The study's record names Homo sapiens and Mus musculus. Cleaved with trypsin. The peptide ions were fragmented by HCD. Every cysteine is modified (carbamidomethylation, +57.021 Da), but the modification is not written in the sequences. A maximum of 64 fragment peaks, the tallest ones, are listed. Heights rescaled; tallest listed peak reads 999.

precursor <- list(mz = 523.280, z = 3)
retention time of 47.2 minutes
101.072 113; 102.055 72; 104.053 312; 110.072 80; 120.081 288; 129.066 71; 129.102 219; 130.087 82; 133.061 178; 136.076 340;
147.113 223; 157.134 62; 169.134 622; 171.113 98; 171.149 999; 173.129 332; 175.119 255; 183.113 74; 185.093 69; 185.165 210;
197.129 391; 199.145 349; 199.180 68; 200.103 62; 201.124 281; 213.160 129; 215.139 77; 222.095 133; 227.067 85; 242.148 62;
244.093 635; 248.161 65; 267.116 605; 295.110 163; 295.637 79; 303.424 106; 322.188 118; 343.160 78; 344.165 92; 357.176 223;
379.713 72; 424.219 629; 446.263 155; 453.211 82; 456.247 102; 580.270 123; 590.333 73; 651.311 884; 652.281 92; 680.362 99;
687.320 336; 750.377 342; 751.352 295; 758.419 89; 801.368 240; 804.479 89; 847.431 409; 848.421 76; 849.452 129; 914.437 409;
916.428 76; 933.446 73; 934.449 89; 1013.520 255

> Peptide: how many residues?
13 residues in total.

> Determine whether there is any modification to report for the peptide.
No reportable modification.

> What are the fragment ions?
immonium Q at 101.072, immonium H at 110.072, immonium Y at 136.076, a2 at 171.149, y1 at 175.119, b2 at 199.145, y4^2+ at 295.637, internal VDQ at 343.160, y5^2+ at 344.165, internal DQI at 357.176, b4-H2O at 424.219, y3 at 453.211, internal VDQI at 456.247, y5 at 687.320, y6 at 801.368, y7 at 914.437, y8 at 1013.520

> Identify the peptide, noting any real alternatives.
  VVDQIVINPHYDR | 99%
Likely co-fragmented peptide: LSPVAEEFR, 2+, precursor 524.28. Ions: b2 at 201.124, y2 at 322.188, y4 at 580.270, y5 at 651.311, y6 at 750.377, y7 at 847.431